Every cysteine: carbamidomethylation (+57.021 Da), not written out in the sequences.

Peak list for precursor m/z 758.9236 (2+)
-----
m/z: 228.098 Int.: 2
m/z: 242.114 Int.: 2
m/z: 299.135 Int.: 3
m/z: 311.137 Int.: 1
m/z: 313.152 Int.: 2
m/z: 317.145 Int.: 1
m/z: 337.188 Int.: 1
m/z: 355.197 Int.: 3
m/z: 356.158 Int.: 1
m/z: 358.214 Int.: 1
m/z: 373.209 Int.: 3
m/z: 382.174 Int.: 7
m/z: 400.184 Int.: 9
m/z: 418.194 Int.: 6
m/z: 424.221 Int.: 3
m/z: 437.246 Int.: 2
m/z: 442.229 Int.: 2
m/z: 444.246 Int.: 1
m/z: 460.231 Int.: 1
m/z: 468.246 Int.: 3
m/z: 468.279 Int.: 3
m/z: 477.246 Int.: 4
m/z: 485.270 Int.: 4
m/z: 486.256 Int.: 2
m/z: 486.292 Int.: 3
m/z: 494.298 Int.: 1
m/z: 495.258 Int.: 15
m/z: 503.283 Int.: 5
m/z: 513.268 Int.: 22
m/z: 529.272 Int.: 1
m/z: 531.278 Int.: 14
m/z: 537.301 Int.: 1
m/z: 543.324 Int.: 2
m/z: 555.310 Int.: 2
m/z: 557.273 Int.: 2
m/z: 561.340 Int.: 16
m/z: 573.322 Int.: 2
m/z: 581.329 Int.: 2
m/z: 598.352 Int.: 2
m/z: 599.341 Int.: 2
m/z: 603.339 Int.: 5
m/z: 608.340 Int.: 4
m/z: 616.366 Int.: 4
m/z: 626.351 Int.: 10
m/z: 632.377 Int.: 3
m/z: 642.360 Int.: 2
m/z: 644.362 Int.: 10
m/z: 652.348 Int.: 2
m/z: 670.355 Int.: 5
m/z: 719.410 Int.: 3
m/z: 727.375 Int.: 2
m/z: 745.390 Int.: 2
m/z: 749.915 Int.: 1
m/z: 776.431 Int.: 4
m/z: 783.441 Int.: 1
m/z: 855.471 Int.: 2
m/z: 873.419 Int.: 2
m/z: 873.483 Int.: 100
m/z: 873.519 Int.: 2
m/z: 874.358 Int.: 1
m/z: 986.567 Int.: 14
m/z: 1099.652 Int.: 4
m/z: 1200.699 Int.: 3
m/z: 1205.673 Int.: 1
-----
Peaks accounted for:
* 228.098 = b3-18
* 242.114 = internal PGS
* 299.135 = b4-18
* 313.152 = internal PGSA
* 317.145 = b4
* 355.197 = internal IPGS
* 358.214 = internal PFL
* 373.209 = internal SATL
* 400.184 = b5-18
* 418.194 = b5
* 437.246 = y9^2
* 485.270 = y10-17^2
* 503.283 = a6
* 513.268 = b6-18
* 531.278 = b6
* 557.273 = internal PGSAPF
* 561.340 = y5
* 616.366 = a7
* 626.351 = b7-18
* 632.377 = y6
* 644.362 = b7
* 719.410 = y7
* 749.915 = parent-18^2
* 776.431 = y8
* 855.471 = y9-18
* 873.483 = y9
* 986.567 = y10
* 1099.652 = y11
* 1200.699 = y12
Proposed peptide: SASATLIPGSAPFLGK
Confidence in the match: very high, 99%
Chemical formula: C69H113N17O21; Error: +1.9 ppm; Bond coverage: 8 of 15; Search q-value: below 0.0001; Neutral mass: 1515.833 Da

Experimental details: Organism(s): Adineta vaga. Sample details: material: whole animal soluble protein extract. Enzyme used for proteolysis: trypsin. Measurements were performed with timsTOF Pro as the instrument.